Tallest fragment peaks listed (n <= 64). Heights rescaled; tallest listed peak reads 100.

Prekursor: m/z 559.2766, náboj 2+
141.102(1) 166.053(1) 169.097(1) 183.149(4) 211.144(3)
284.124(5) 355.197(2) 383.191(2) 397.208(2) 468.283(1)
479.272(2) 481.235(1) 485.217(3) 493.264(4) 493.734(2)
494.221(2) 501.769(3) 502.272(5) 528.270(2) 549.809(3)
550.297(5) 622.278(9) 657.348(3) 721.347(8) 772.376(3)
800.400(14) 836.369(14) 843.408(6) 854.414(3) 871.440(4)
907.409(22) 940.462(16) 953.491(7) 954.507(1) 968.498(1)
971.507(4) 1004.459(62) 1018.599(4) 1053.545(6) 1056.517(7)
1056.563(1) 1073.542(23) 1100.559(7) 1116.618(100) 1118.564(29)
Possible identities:
* LPADVHRYM[+15.9949] 99%
Chemical formula: C49H76N14O14S; Error: +0.0 ppm; Share of listed intensity explained: 41%; Backbone bonds with an ion: 7 of 8; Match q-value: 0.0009; Protein: Lipid scramblase CLPTM1L (CLPTM1L, Q96KA5); Precursor neutral mass: 1116.539 Da; Residues whose order the peaks leave open: R7-Y8
Assignments: 166.053 y1+, 183.149 a2+, 211.144 b2+, 284.124 int(PAD), 383.191 int(PADV), 397.208 b4+, 485.217 y3+, 493.734 y8-H2O++, 494.221 y8-NH3++, 622.278 y4+, 657.348 y5-CH4SO+, 721.347 y5+, 772.376 y6-CH4SO+, 836.369 y6+, 843.408 y7-CH4SO+, 907.409 y7+, 940.462 y8-CH4SO+, 1004.459 y8+

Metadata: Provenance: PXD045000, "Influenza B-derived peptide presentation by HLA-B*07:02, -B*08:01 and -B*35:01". The sample derives from Homo sapiens. The study identifies influenza B virus peptides presented by HLA-B*07:02, -B*08:01 and -B*35:01, using C1R B-lymphoblastoid cells transfected with each allele, infected with influenza B or left uninfected, and profiling HLA class I immunopeptidomes. This deposit holds the uninfected C1R.B*07:02 and C1R.B*35:01 samples, each split into 9 peptide fraction pools. Conditions of this sample: strain: C1R.B*07:02; material: B-lymphoblastoid cells; genotype: transfected with HLA-B*07:02; treatment: uninfected; extract: HLA class I peptides immunopurified with W6/32 antibody; fraction: pool 4. Sample preparation did not include digestion with a protease. Data acquired on Q Exactive.